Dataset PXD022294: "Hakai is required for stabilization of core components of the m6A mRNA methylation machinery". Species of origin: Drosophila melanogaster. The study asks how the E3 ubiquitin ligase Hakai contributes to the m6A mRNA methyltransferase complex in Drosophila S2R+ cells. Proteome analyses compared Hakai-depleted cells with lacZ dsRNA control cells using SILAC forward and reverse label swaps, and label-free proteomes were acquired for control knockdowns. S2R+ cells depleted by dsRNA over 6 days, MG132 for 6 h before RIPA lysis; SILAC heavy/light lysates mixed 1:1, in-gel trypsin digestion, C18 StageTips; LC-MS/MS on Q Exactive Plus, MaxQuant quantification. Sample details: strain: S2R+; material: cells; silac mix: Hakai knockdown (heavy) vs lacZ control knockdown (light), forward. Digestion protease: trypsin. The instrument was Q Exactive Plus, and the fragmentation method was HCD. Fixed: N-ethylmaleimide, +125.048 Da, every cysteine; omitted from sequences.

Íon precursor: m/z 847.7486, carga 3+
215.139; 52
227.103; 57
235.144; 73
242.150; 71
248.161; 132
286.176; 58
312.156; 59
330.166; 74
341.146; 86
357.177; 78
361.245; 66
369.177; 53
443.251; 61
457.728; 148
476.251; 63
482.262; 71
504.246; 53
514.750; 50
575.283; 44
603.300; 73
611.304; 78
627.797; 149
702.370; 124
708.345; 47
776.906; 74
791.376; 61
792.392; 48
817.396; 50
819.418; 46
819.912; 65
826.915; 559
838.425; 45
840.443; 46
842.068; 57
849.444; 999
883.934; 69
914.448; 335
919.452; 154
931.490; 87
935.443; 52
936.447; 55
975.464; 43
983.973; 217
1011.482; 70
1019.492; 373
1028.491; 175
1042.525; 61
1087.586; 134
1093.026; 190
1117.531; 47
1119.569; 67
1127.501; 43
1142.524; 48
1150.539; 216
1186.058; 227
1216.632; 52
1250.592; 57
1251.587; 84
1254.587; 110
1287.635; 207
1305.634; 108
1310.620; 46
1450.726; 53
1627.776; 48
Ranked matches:
* GIADFAEAERLNPENPDVYHQR (0.99)
Modified residues: none
Formula: C110H165N33O37
Theoretical neutral mass: 2540.2044 Da
Error: +7.7 ppm
Share of listed intensity explained: 50%
Backbone bonds with an ion: 14 of 21
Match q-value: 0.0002
Order taken from the database: G1-I2, R10-N12, P13-E14, Y19-R22
Matched peaks:
- int PE, 227.10
- b3+, 242.15
- int PDV, 312.16
- int NPE, 341.15
- b4+, 357.18
- y7++, 457.73
- a5+, 476.25
- b5+, 504.25
- y8++, 514.75
- b6+, 575.28
- y4+, 603.30
- y10++, 627.80
- y5+, 702.37
- y6+, 817.40
- y13++, 819.42
- y13++ iso1, 819.91
- parent-NH3+++, 842.07
- y14++, 883.93
- y7+, 914.45
- y15++, 919.45
- y16-NH3++, 975.46
- y16++, 983.97
- y17++, 1019.49
- y8+, 1028.49
- y18++, 1093.03
- y19++, 1150.54
- y20++, 1186.06
- y10+, 1254.59
- b12+, 1287.64
- b15+, 1627.78